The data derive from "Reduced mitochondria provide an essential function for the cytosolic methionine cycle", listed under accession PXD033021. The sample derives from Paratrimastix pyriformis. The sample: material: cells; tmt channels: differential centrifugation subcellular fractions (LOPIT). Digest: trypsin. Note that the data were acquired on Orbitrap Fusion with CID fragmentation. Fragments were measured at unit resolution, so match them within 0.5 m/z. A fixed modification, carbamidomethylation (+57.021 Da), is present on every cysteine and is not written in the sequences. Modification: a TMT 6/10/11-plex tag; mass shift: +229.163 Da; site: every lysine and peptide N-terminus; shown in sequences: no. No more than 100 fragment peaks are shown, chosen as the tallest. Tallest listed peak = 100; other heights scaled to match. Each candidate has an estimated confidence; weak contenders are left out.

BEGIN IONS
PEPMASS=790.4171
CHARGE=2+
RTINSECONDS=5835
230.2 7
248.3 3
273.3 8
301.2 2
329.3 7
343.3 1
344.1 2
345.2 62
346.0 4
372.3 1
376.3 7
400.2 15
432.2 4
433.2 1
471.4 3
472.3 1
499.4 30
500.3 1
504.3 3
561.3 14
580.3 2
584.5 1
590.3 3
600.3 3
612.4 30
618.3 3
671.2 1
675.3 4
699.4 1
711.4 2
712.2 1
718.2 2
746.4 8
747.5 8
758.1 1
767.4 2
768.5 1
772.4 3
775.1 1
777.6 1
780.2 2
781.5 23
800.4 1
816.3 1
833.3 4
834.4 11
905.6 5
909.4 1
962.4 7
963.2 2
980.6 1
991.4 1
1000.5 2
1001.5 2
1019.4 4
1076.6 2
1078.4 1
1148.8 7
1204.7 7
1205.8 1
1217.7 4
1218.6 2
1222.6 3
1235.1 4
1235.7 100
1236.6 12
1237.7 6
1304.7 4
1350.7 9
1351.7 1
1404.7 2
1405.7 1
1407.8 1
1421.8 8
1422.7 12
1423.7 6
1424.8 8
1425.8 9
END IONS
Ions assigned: 376.3 -> y1, 504.3 -> y2, 561.3 -> y3, 747.5 -> y4, 834.4 -> y5, 905.6 -> y6, 962.4 -> y7, 1235.7 -> y9, 345.2 -> b1, 432.2 -> b2, 618.3 -> b3, 675.3 -> b4, 746.4 -> b5, 833.3 -> b6, 1019.4 -> b7, 1076.6 -> b8, 1204.7 -> b9, 1217.7 -> y9-H2O, 600.3 -> b3-H2O, 590.3 -> a3, 781.5 -> precursor-H2O(2+), 433.2 -> b2 isotope, 1205.8 -> b9 isotope, 1236.6 -> y9 isotope
Hits:
1. N[+0.9840]SWGASWGQK (98%)
PTMs: deamidation on N1
Theoretical neutral mass: 1578.8196 Da
Precursor mass error: +0.0 ppm
Cleavages seen: 9 of 9
Precursor neutral mass: 1578.820 Da
Stretches of unproven order: none